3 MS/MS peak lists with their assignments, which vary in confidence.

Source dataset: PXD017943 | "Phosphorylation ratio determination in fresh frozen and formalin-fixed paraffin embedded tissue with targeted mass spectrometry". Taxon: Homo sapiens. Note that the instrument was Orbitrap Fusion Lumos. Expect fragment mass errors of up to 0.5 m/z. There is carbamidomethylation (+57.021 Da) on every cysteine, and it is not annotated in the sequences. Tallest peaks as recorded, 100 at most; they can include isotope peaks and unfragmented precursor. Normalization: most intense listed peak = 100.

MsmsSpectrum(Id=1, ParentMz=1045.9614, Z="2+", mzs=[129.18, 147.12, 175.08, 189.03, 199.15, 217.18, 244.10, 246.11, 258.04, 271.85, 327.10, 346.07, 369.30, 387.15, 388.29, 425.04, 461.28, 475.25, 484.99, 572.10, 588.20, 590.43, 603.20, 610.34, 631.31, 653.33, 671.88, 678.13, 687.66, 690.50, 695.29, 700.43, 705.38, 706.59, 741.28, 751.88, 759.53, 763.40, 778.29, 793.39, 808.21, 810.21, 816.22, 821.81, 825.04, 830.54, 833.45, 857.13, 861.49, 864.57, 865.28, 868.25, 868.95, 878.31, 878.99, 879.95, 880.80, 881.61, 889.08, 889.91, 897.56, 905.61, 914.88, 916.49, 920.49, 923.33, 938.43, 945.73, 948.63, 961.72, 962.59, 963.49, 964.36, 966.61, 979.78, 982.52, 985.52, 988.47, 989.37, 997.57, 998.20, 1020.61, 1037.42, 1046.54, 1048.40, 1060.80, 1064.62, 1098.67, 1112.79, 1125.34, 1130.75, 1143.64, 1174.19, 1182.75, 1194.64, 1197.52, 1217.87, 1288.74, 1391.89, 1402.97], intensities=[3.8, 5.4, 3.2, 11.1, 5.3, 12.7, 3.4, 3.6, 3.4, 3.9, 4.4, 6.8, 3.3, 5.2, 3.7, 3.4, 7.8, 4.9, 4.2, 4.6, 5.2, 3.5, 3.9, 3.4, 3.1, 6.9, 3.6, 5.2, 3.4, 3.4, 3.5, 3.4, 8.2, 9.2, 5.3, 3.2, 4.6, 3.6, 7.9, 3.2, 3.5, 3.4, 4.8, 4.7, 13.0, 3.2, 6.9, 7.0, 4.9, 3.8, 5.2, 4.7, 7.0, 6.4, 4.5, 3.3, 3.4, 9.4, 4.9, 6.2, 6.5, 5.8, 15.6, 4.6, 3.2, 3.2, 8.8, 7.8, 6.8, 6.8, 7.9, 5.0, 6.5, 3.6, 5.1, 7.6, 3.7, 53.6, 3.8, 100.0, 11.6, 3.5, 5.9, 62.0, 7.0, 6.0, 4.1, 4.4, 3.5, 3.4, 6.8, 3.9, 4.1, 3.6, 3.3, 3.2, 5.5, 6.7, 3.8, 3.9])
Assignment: SEEEQSS[Phospho]SSVKKDETNVK (prob. 45%); else SEEEQSSSS[Phospho]VKKDETNVK (prob. 25%); else SEEEQS[Phospho]SSSVKKDETNVK (prob. 15%); else SEEEQSSS[Phospho]SVKKDETNVK (prob. 10%)
Same sequence; the site is what is uncertain.
Peak assignments, assuming the first: y1-H2O = 129.18 | y1 = 147.12 | a2 = 189.03 | b2-H2O = 199.15 | b2 = 217.18 | y2 = 246.11 | b3 = 346.07 | y4 = 461.28 | b4 = 475.25 | y5 = 590.43 | b5 = 603.20 | y6 = 705.38 | y7 = 833.45 | b7 = 857.13 | y8 = 961.72 | b12-H3PO4 = 1288.74

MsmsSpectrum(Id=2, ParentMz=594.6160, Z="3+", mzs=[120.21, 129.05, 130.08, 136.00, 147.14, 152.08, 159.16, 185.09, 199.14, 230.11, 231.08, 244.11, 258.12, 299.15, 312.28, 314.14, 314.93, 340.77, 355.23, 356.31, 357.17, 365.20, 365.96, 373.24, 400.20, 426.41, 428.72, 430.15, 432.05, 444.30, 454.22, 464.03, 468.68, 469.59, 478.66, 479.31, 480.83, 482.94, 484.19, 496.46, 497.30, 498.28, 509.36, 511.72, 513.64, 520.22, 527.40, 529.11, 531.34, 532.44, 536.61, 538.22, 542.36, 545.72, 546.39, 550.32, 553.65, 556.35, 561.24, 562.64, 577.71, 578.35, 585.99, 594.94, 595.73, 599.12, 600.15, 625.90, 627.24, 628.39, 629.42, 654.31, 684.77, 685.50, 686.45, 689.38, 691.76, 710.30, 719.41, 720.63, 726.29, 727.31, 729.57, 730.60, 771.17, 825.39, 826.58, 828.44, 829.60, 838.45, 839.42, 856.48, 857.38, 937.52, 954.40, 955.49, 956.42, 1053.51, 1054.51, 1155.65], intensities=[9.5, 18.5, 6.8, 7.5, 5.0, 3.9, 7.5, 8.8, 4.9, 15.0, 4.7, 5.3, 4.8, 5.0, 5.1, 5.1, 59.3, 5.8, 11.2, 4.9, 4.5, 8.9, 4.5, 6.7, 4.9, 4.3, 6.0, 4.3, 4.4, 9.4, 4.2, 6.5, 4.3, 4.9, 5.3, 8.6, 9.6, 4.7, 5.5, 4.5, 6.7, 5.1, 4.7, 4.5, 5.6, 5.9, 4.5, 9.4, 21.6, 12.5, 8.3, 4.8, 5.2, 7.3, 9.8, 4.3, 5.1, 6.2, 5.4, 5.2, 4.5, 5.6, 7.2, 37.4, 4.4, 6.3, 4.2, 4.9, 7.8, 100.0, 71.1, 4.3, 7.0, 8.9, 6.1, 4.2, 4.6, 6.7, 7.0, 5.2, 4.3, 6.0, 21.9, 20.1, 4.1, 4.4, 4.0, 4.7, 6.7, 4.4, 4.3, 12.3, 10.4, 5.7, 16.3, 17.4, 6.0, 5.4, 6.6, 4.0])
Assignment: TKS[Phospho]PTDDEVTPSAVVR (prob. 90%); else TKSPT[Phospho]DDEVTPSAVVR (prob. 5%)
Same sequence; the site is what is uncertain.
Intensity explained: 39% | Order taken from the database: T1-K2, S3-D6, V14-R16
Peak assignments, assuming the first: b2 = 230.11 | b3-H3PO4 = 299.15 | y6²⁺ = 314.93 | y3-H2O = 355.23 | y7²⁺ = 365.20 | y3 = 373.24 | b8-H3PO4²⁺ = 428.72 | y4 = 444.30 | y9²⁺ = 479.31 | b5-H3PO4 = 497.30 | b10-H3PO4²⁺ = 529.11 | y5 = 531.34 | y10²⁺ = 536.61 | y6 = 628.39 | b6 = 710.30 | b7-H3PO4 = 727.31 | y7 = 729.57 | b7 = 825.39 | y8 = 828.44 | b8 = 954.40 | b9-H3PO4 = 955.49 | b9-H3PO4 M+1 = 956.42 | b9 = 1053.51

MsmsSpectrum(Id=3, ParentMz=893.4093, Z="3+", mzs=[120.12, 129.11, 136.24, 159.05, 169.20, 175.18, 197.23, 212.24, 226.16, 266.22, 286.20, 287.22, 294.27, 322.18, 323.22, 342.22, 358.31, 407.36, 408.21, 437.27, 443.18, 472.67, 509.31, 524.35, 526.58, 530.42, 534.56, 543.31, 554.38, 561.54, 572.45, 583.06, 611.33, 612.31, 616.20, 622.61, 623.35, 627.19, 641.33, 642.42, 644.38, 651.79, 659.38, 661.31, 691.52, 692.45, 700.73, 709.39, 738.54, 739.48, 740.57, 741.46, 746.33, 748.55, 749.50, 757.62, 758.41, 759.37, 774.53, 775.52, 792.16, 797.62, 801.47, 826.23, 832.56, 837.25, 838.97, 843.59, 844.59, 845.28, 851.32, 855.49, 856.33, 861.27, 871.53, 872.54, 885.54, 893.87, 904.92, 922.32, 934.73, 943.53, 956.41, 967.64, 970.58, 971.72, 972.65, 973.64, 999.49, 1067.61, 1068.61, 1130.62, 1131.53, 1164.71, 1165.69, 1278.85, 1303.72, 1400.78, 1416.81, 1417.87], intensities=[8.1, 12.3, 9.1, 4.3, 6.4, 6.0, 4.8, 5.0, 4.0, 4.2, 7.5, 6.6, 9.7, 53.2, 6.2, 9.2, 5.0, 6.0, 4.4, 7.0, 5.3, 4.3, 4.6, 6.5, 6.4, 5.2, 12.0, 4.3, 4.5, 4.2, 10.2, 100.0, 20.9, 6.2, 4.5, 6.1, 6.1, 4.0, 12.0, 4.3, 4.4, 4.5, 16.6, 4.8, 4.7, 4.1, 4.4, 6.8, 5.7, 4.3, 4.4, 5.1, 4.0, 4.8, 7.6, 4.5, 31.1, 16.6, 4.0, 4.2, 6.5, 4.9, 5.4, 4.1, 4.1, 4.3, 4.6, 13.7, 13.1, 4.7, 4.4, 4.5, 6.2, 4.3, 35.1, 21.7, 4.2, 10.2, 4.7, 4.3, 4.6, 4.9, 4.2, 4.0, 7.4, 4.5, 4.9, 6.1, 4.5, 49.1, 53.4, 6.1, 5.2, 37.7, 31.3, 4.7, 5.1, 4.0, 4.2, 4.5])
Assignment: KNVTESPSFS[Phospho]AGDNPPVLFSSDFR (prob. 95%)
Intensity explained: 56% | Order taken from the database: K1-V3, T4-E5, P7-S8, F9-D13
Peak assignments: immonium F = 120.12 | y1 = 175.18 | b2-NH3 = 226.16 | y2 = 322.18 | b3 = 342.22 | y3 = 437.27 | y4 = 524.35 | b10-H3PO4²⁺ = 530.42 | y9²⁺ = 534.56 | b5-H2O = 554.38 | b5 = 572.45 | y10²⁺ = 583.06 | y5 = 611.33 | y5 M+1 = 612.31 | b6-H2O = 641.33 | b13-H3PO4²⁺ = 651.79 | b6 = 659.38 | y6 = 758.41 | y6 M+1 = 759.37 | b8 = 843.59 | b17-H3PO4²⁺ = 855.49 | y7 = 871.53 | y7 M+1 = 872.54 | y8 = 970.58 | y8 M+1 = 971.72 | y9 = 1067.61 | y10 = 1164.71 | y10 M+1 = 1165.69 | y11 = 1278.85